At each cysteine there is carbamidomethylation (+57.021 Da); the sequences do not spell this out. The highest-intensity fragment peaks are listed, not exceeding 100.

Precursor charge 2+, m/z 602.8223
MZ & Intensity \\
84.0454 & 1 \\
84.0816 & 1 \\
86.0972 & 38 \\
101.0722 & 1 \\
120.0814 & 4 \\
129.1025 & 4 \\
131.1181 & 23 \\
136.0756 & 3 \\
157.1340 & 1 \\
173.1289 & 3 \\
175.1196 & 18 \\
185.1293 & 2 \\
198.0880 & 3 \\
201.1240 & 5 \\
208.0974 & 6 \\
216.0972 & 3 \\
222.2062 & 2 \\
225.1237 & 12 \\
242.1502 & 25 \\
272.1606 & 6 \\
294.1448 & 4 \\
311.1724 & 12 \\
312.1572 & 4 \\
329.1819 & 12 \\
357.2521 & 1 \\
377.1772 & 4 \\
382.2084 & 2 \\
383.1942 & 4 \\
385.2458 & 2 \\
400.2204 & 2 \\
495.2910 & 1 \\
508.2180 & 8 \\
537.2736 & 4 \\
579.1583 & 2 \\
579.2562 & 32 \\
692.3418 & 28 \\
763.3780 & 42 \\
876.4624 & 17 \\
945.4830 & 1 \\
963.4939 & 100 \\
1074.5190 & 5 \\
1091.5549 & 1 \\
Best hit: LQSLAIAMSDR
Confidence: 99%
Modifications: none | Theoretical neutral mass: 1203.6282 Da | Precursor error: +1.6 ppm | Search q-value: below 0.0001 | Species: Verticillium dahliae
Fragment matches: 175.1196 (y1 +R) | 377.1772 (y3 +SD) | 508.2180 (y4 +M) | 579.2562 (y5 +A) | 692.3418 (y6 +I) | 763.3780 (y7 +A) | 876.4624 (y8 +L) | 963.4939 (y9 +S) | 1091.5549 (y10 +Q) | 242.1502 (b2 +LQ) | 329.1819 (b3 +S) | 945.4830 (y9-H2O) | 1074.5190 (y10-NH3) | 537.2736 (y10-H2O 2+) | 225.1237 (b2-NH3) | 311.1724 (b3-H2O) | 312.1572 (b3-NH3) | 495.2910 (b5-H2O) | 157.1340 (internal LA-CO) | 173.1289 (internal SL-CO) | 185.1293 (internal LA) | 198.0880 (internal QS-H2O) | 201.1240 (internal SL) | 216.0972 (internal QS) | 272.1606 (internal SLA) | 385.2458 (internal SLAI) | 400.2204 (internal QSLA) | 84.0454 (Q-NH3 immonium) | 86.0972 (L/I immonium) | 101.0722 (Q immonium)

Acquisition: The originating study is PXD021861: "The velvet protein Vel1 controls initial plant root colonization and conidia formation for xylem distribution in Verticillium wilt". Biological source: Verticillium dahliae JR2. Sample conditions: strain: JR2; material: mycelium; medium: potato dextrose medium; time: 72 h growth; extract: GFP-Trap affinity pull-down. Cleaved with trypsin. Analysis was carried out on Q Exactive HF. Note that fragments of known charge are reported as if singly charged.